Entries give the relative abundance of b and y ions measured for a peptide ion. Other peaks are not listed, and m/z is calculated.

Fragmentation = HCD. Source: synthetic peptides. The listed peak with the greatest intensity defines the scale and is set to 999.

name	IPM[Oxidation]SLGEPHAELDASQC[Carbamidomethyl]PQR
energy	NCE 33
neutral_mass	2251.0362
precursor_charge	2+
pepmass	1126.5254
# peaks
[175.119,120] "y1";
[400.230,130] "y3";
[445.212,80] "b4";
[558.296,70] "b5";
[560.261,80] "y4";
[706.323,80] "y12^2";
[744.360,330] "b7";
[754.849,559] "y13^2";
[775.352,130] "y6";
[846.389,819] "y7";
[847.881,100] "y15^2";
[947.939,240] "y17^2";
[961.416,330] "y8";
[1069.983,470] "y19^2";
[1074.500,360] "y9";
[1203.542,320] "y10";
[1274.579,380] "y11";
[1508.691,999] "y13"
END

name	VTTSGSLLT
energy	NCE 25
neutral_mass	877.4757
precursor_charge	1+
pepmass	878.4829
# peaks
[201.123,54] "b2";
[233.150,54] "y2";
[302.171,27] "b3";
[346.234,13] "y3";
[389.203,40] "b4";
[433.266,27] "y4";
[446.225,203] "b5";
[490.287,40] "y5";
[533.257,257] "b6";
[577.319,149] "y6";
[646.341,999] "b7";
[678.367,203] "y7";
[759.425,959] "b8";
[779.415,27] "y8"
END

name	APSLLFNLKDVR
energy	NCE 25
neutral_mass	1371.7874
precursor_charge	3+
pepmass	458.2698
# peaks
[169.097,238] "b2";
[256.129,48] "b3";
[274.187,690] "y2";
[372.722,24] "y6^2";
[389.214,48] "y3";
[446.256,190] "y7^2";
[502.798,357] "y8^2";
[517.309,48] "y4";
[550.311,24] "b10^2";
[559.340,238] "y9^2";
[602.856,999] "y10^2";
[630.393,24] "y5";
[651.382,214] "y11^2";
[744.436,48] "y6";
[891.505,48] "y7"
END

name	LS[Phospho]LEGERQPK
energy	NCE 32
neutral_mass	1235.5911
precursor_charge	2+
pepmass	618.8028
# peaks
[147.113,60] "y1";
[244.166,569] "y2";
[281.090,30] "b2";
[357.698,220] "y6^2";
[372.224,60] "y3";
[422.220,220] "y7^2";
[478.762,290] "y8^2";
[528.325,400] "y4";
[657.368,110] "y5";
[714.389,999] "y6";
[843.432,739] "y7";
[956.516,120] "y8"
END

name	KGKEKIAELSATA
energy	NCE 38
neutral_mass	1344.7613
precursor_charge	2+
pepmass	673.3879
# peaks
[186.124,120] "b2";
[191.103,999] "y2";
[262.140,60] "y3";
[314.219,140] "b3";
[378.242,50] "b7^2";
[442.764,120] "b8^2";
[443.261,170] "b4";
[499.306,190] "b9^2";
[542.822,240] "b10^2";
[571.356,200] "b5";
[578.340,310] "b11^2";
[628.864,120] "b12^2";
[684.440,220] "b6";
[755.477,200] "b7";
[884.520,330] "b8";
[997.604,310] "b9";
[1084.636,160] "b10";
[1155.673,190] "b11"
END

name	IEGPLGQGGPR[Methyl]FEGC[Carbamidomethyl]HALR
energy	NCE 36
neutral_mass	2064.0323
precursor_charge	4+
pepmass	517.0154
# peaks
[175.119,70] "y1";
[243.134,120] "b2";
[248.653,20] "y4^2";
[288.203,20] "y2";
[300.155,20] "b3";
[357.179,10] "y6^2";
[359.240,40] "y3";
[457.563,10] "y12^3";
[495.235,10] "y8^2";
[496.299,30] "y4";
[519.256,40] "y14^3";
[556.951,10] "y15^3";
[589.302,50] "y16^3";
[628.819,40] "y10^2";
[657.330,70] "y11^2";
[685.841,420] "y12^2";
[713.351,50] "y6";
[749.870,180] "y13^2";
[778.381,999] "y14^2";
[834.923,370] "y15^2";
[842.394,20] "y7";
[883.449,30] "y16^2";
[989.462,30] "y8"
END

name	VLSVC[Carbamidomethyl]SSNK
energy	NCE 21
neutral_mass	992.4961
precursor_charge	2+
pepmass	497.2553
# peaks
[147.113,20] "y1";
[213.160,370] "b2";
[300.192,50] "b3";
[391.179,50] "y7^2";
[435.220,30] "y4";
[447.721,70] "y8^2";
[595.250,120] "y5";
[646.323,20] "b6";
[694.319,90] "y6";
[781.351,999] "y7";
[894.435,80] "y8"
END

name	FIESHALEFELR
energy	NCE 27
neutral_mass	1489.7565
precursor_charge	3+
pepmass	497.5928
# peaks
[175.119,50] "y1";
[261.160,190] "b2";
[282.661,30] "y4^2";
[288.203,240] "y2";
[307.650,60] "b5^2";
[343.169,60] "b6^2";
[417.246,80] "y3";
[464.232,10] "b8^2";
[507.772,390] "y8^2";
[551.288,270] "y9^2";
[564.314,200] "y4";
[614.293,20] "b5";
[615.809,999] "y10^2";
[672.351,470] "y11^2";
[685.330,40] "b6";
[693.357,200] "y5";
[798.414,10] "b7";
[806.441,180] "y6";
[877.478,170] "y7";
[927.457,20] "b8";
[1014.537,10] "y8";
[1101.569,10] "y9"
END

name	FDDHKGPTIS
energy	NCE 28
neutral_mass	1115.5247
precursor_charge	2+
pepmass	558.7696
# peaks
[106.050,40] "y1";
[110.071,20] "immonium H";
[219.134,210] "y2";
[263.103,140] "b2";
[320.182,20] "y3";
[370.208,120] "y7^2";
[378.130,80] "b3";
[399.182,20] "b7^2";
[417.234,40] "y4";
[427.722,490] "y8^2";
[449.706,350] "b8^2";
[474.256,70] "y5";
[485.235,350] "y9^2";
[506.248,999] "b9^2";
[515.188,90] "b4";
[602.351,130] "y6";
[643.283,120] "b5";
[700.305,60] "b6";
[739.410,110] "y7";
[797.358,30] "b7";
[854.437,110] "y8";
[898.405,170] "b8";
[969.464,60] "y9";
[1011.489,20] "b9"
END